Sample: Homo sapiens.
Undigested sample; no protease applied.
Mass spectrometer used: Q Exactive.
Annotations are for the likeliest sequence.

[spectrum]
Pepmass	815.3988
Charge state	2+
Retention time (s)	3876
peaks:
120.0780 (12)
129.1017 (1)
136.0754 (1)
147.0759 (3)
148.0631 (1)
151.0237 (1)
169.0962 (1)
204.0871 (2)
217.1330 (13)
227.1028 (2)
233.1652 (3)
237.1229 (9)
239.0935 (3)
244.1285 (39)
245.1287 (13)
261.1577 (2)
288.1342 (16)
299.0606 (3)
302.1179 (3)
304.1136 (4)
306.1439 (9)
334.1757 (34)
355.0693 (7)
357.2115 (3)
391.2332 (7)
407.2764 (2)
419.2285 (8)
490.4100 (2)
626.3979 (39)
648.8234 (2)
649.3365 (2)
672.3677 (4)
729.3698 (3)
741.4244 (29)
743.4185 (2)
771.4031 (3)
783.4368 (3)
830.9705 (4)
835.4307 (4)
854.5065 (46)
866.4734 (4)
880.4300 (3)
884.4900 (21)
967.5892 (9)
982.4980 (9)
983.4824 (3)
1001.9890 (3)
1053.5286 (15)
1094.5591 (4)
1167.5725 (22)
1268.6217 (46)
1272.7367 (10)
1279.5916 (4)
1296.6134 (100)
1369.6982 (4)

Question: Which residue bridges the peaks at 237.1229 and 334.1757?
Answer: The step is 97.0528; proline (P) has residue mass 97.0528 and matches it.

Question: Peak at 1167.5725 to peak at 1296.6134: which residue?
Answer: The two peaks differ by 129.0409; this matches glutamate (E), residue mass 129.0426.

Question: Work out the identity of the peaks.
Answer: y2+ +FA 237.1229; y3+ +P 334.1757; b3+ +SDT 304.1136; b6+ +LVR 672.3677; b7+ +Y 835.4307; b8+ +F 982.4980; b9+ +A 1053.5286; b10+ +N 1167.5725; b11+ +E 1296.6134; b11-NH3+ 1279.5916; a11+ 1268.6217; imm. Y 136.0754

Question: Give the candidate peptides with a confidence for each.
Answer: SDTLVRYFANEPFA (secure, 99%)